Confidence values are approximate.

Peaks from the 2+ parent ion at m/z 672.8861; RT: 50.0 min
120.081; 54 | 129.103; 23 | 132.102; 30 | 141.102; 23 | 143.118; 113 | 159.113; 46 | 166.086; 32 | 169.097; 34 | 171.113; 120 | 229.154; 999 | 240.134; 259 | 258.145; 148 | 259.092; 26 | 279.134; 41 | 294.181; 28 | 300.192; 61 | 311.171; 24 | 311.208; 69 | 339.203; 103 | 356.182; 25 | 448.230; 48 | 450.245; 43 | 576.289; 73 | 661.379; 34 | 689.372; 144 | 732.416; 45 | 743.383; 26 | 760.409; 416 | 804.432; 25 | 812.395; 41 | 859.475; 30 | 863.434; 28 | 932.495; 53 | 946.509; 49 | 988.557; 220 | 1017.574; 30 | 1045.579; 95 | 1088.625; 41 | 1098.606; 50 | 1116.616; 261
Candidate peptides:
1. GLSVPNVHGALAPL, 0.99
Mods: none; Elemental formula: C61H101N17O17; Theoretical neutral mass: 1343.7561 Da; Error: +1.1 ppm; Explained intensity: 69%; Protein match: Polypyrimidine tract-binding protein 1 (PTBP1, P26599); Species: Homo sapiens
Peaks accounted for: 132.10 = y1 | 141.10 = int(AP-CO) | 143.12 = a2 | 169.10 = int(AP) | 171.11 = b2 | 229.15 = y2 | 240.13 = b3-H2O | 258.15 = b3 | 300.19 = y3 | 311.17 = int(VPN) | 339.20 = b4-H2O | 448.23 = int(PNVH) | 576.29 = int(PNVHGA) | 804.43 = b8 | 932.50 = b10 | 988.56 = y10 | 1045.58 = b11 | 1088.63 = a12 | 1098.61 = b12-H2O | 1116.62 = b12

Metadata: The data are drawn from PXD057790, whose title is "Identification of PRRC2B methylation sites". Sampled organism(s): Homo sapiens. Recorded for this sample: strain: HEK 293T; extract: chymotrypsin digest. Cleaved with chymotrypsin. Instrument: Q Exactive (fragmentation by HCD).